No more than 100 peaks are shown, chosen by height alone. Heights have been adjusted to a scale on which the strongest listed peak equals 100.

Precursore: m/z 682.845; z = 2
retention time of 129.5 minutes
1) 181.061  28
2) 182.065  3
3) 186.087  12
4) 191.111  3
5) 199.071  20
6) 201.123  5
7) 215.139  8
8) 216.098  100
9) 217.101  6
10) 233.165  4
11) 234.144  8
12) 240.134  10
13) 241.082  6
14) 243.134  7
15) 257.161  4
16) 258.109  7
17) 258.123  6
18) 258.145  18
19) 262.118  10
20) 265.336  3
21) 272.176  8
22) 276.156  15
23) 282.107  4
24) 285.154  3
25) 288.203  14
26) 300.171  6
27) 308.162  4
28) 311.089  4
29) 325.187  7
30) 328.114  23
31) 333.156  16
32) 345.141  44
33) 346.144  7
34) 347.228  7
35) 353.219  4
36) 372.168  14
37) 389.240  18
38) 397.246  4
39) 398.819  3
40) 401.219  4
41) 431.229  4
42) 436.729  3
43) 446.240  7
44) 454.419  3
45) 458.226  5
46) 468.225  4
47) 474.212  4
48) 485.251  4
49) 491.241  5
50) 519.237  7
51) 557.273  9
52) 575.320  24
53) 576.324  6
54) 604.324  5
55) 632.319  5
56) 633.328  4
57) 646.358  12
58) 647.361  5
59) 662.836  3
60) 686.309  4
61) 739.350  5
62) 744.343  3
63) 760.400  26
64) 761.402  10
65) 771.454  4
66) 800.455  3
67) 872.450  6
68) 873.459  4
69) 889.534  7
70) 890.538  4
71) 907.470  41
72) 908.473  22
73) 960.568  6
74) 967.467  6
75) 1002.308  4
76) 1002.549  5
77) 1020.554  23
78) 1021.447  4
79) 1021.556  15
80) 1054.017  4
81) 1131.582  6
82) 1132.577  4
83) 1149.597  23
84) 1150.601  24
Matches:
  SQELFNAWIEK [0.99]
Mods: none
Theoretical neutral mass: 1363.6772 Da
Explained intensity: 71%
Cleavages seen: 8 of 10
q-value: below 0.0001
Species: Chlorobaculum tepidum
Precursor neutral mass: 1363.675 Da
Labelled peaks: 186.087 internal NA, 199.071 b2-NH3, 215.139 internal EL-CO, 216.098 b2, 217.101 b2 iso1, 243.134 internal EL, 258.109 internal QE, 258.123 internal AW, 258.145 y2-H2O, 262.118 internal FN, 272.176 internal WI-CO, 276.156 y2, 300.171 internal WI, 328.114 b3-NH3, 333.156 internal FNA, 345.141 b3, 346.144 b3 iso1, 372.168 internal NAW, 389.240 y3, 446.240 internal LFNA, 458.226 b4, 485.251 internal NAWI, 519.237 internal FNAW, 575.320 y4, 576.324 y4 iso1, 646.358 y5, 647.361 y5 iso1, 760.400 y6, 761.402 y6 iso1, 907.470 y7, 908.473 y7 iso1, 1002.549 y8-H2O, 1020.554 y8, 1021.556 y8 iso1, 1131.582 y9-H2O, 1132.577 y9-H2O iso1, 1149.597 y9, 1150.601 y9 iso1

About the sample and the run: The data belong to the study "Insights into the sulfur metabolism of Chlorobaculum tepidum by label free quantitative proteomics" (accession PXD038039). The sample originates from Chlorobaculum tepidum TLS. Recorded for this sample: material: whole cell lysate; time: 20 hours post incubation. Proteins were subjected to digestion with trypsin. Tandem mass spectra were obtained by HCD.